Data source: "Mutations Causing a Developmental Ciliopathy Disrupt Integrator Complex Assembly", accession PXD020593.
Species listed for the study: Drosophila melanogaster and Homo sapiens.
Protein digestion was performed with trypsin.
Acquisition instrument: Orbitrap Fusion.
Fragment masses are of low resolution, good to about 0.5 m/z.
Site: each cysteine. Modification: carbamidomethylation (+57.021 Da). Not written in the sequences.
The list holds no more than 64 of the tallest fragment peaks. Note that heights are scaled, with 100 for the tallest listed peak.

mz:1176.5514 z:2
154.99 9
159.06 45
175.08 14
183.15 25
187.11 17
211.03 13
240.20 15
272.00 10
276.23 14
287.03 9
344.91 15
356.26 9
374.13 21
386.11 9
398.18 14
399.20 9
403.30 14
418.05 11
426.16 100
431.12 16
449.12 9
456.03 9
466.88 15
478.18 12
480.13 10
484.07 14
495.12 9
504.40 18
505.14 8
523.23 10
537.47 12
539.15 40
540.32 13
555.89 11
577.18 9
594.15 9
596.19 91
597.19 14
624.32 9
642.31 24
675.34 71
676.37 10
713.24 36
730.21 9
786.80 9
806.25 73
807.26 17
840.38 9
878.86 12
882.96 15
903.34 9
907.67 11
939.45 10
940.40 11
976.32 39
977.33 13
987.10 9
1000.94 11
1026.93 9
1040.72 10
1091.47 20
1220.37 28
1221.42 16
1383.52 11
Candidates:
* [Gln->pyro-Glu]-QQWLGPIYYEDGIMGNDITR (0.99)
Modifications: cyclisation to pyroglutamate on the N-terminus | Molecular formula: C106H154N26O33S | Precursor mass error: -0.4 ppm | Explained intensity: 56% | Backbone bonds with an ion: 12 of 19 | Order not fixed by the main ion series: Q1-Q2, P6-Y8, G12-M14, G15-N16, D17-I18
Peak identities: 159.06 is imm. W, 175.08 is y1, 240.20 is b2, 276.23 is y2, 398.18 is a3, 426.16 is b3, 504.40 is y4, 539.15 is b4, 540.32 is b4 13C, 596.19 is b5, 597.19 is b5 13C, 675.34 is y6, 806.25 is y7 or b7, 878.86 is y15++, 907.67 is y16++, 976.32 is y9, 977.33 is y9 13C, 1091.47 is y10, 1220.37 is y11, 1221.42 is y11 13C, 1383.52 is y12